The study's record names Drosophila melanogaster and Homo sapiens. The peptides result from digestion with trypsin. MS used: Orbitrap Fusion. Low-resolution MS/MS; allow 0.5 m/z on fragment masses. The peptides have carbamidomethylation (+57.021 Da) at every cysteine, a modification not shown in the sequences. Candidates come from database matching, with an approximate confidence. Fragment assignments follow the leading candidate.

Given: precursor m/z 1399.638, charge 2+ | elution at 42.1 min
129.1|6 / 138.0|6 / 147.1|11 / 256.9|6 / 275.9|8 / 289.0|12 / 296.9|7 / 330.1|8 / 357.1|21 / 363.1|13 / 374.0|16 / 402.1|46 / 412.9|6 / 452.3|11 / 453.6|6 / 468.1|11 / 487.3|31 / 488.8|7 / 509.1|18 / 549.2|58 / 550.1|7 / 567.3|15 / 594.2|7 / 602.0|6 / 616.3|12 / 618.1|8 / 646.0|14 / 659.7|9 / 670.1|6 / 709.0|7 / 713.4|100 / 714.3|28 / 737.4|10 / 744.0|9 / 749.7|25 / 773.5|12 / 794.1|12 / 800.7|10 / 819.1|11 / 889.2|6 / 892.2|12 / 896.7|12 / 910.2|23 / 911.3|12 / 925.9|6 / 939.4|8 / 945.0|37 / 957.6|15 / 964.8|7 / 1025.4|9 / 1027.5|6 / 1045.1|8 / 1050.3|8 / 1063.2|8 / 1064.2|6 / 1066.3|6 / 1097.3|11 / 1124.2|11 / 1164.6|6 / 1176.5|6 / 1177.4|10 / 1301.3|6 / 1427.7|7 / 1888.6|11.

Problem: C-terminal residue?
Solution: Lysine (K).

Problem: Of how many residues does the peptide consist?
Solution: 24 residues long.

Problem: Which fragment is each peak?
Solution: 147.1 (y1 +K); 487.3 (y4 +LQV); 616.3 (y5 +E); 713.4 (y6 +P); 939.4 (y8 +IL); 1427.7 (y13); 896.7 (y16(2+) +GFC); 945.0 (y17(2+) +P); 1025.4 (y18(2+) +C); 289.0 (b2 +[Acetyl]-MD); 402.1 (b3 +I); 549.2 (b4 +F); 910.2 (b7 +SNC); 129.1 (y1-18); 357.1 (y3-17); 618.1 (b5-18); 892.2 (b7-18); 374.0 (a3 or y3); 550.1 (b4+i); 911.3 (b7+i)

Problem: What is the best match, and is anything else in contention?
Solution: {"[Acetyl]-MDIFSNCPGFCPSCGSILPELQVK": "99%"}